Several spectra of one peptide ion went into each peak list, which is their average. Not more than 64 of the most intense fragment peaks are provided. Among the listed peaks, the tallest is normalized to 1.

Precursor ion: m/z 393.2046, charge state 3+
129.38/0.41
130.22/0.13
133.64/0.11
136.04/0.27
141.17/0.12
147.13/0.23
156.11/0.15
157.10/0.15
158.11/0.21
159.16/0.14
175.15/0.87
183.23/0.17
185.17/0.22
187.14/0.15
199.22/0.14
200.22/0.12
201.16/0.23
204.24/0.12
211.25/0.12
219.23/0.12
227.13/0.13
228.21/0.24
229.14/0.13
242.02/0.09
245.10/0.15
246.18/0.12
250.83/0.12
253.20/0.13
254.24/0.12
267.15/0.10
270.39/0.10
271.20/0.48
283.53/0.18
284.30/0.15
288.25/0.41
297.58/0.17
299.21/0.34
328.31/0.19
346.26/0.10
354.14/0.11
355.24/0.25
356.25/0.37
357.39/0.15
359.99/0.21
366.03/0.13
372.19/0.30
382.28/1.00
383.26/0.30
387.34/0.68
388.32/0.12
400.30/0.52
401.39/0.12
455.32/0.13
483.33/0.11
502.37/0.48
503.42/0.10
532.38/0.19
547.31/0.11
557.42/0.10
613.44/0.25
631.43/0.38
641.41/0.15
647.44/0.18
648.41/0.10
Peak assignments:
* 175.15 = y1
* 288.25 = y2
* 387.34 = y3
* 502.37 = y4
* 631.43 = y5
* 228.21 = b2
* 299.21 = b3
* 400.30 = b4
* 547.31 = b5
* 158.11 = y1-NH3
* 382.28 = b4-H2O
* 271.20 = a3
* 388.32 = y3 M+1
* 401.39 = b4 M+1
* 503.42 = y4 M+1
Suggested sequence: RAATM[Oxidation]EDVLR
Confidence in the match: near certain
PTMs: oxidation on M5
Molecular formula: C47H84N16O17S
Share of listed intensity explained: 43%
Cleavages seen: 8 of 9
Order not fixed by the main ion series: R1-A2

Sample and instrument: Material from Zea mays was analysed. Fragmentation type: HCD. Fragment m/z values are accurate only to about 0.5.